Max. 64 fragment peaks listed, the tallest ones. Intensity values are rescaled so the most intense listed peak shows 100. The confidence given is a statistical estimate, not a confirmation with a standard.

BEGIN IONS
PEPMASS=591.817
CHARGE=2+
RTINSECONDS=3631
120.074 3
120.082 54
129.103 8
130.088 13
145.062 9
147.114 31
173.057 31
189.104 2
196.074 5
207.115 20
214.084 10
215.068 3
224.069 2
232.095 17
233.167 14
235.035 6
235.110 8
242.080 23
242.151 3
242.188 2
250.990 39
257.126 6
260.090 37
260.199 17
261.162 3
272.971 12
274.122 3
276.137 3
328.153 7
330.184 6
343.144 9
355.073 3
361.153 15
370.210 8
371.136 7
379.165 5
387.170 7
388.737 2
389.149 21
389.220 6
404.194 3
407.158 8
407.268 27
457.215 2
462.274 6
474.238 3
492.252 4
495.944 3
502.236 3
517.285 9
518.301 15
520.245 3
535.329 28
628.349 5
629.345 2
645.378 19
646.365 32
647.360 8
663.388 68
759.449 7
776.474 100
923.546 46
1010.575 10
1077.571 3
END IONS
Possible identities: {"DGSFLQQFLK": "confident"}
Modified residues: none
Molecular formula: C55H83N13O16
Matched intensity: 80%
Bond coverage: 8 of 9
Protein match: SURP and G-patch domain-containing protein 1 (SUGP1, Q8IWZ8)
Position in protein: 86-95
Neutral mass: 1181.619 Da
Stretches of unproven order: D1-G2
Annotated peaks:
mz,ion
147.114,y1
260.199,y2
407.268,y3
535.329,y4
663.388,y5
776.474,y6
388.737,y6^2+
923.546,y7
462.274,y7^2+
1010.575,y8
173.057,b2
260.090,b3
407.158,b4
520.245,b5
129.103,y1-H2O
130.088,y1-NH3
242.188,y2-H2O
518.301,y4-NH3
646.365,y5-NH3
759.449,y6-NH3
242.080,b3-H2O
389.149,b4-H2O
502.236,b5-H2O
145.062,a2
232.095,a3
379.165,a4
492.252,a5
207.115,SF-CO internal
233.167,FL-CO internal
235.110,SF internal
242.151,LQ internal
257.126,QQ internal
261.162,FL internal
276.137,QF internal
370.210,LQQ internal
389.220,FLQ internal
404.194,QQF internal
517.285,FLQQ internal
120.082,immonium F

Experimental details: The sample was prepared from Homo sapiens. Dissociation method: HCD.